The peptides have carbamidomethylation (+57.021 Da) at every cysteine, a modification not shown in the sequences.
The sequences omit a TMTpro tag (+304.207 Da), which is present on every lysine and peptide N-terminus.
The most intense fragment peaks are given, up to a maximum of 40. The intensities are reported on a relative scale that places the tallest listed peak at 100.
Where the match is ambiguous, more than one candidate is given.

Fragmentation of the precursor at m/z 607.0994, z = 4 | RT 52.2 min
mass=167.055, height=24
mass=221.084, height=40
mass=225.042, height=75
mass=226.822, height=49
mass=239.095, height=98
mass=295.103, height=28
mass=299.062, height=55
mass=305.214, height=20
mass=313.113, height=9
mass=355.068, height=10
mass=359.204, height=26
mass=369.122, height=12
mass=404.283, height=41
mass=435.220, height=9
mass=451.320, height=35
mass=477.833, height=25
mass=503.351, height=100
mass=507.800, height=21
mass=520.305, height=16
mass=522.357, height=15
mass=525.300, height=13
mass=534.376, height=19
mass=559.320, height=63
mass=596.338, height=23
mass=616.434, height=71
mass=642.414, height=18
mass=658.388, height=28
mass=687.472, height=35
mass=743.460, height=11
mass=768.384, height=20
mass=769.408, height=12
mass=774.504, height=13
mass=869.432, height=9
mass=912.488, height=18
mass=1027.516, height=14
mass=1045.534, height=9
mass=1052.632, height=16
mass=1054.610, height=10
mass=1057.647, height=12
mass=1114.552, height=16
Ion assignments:
y(1) +K 451.320
y(2) +A 522.357
y(3)^2 +K 477.833
y(4)^2 +I 534.376
y(6)^2 +SE 642.414
y(8)^2 +TT 743.460
b(2) +GY 525.300
b(3) +A 596.338
b(5) +GD 768.384
b(6) +T 869.432
tag ion 305.214
Ranked matches:
- GYAGDTATTSEIKAK - high, 99%
PTMs: only the fixed ones
Molecular formula: C88[13C]21H180N20[15N]6O34
Calculated mass: 2424.3682 Da
Intensity explained: 18%
Cleavages seen: 10 of 14
Precursor neutral mass: 2424.368 Da
Order taken from the database: G1-Y2, G4-D5, S10-E11

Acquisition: The proteins had been digested by trypsin. Source instrument: Orbitrap Fusion Lumos.